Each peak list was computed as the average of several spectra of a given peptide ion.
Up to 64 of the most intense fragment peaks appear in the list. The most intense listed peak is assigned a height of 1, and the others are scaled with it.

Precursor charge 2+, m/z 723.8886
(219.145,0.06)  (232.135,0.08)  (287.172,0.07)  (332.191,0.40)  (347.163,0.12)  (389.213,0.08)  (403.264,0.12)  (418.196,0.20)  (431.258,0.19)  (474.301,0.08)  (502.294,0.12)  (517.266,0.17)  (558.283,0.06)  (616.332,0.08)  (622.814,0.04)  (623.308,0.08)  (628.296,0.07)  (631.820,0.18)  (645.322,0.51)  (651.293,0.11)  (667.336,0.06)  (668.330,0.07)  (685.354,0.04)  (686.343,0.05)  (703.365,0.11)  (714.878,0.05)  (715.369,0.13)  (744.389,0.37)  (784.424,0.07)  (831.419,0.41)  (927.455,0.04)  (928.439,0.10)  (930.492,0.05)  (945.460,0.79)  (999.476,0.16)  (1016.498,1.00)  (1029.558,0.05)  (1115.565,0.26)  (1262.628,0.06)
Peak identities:
232.14  y2
332.19  b3
347.16  y3
389.21  internal AFVA
403.26  a4
418.20  y4
431.26  b4
474.30  a5
502.29  b5
517.27  y5
558.28  y11 2+
616.33  b6
622.81  y12-H2O 2+
623.31  y12-NH3 2+
628.30  y6-NH3
631.82  y12 2+
645.32  y6
667.34  y13 2+
685.35  b7-H2O
686.34  b7-NH3
703.37  b7
714.88  parent-H2O 2+
715.37  parent-NH3 2+
744.39  y7
784.42  b8-H2O
831.42  y8
927.46  y9-H2O
928.44  y9-NH3
930.49  b9
945.46  y9
999.48  y10-NH3
1016.50  y10
1029.56  b10
1115.57  y11
1262.63  y12
Hits:
#1 LAFVANSVQVADGR	99%
Mods: none; Elemental formula: C63H103N19O20; Intensity explained: 95%; Backbone bonds with an ion: 12 of 13; Order not shown by the fragments: G13-R14

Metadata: The biological source of the sample is Zea mays. Ions fragmented via CID.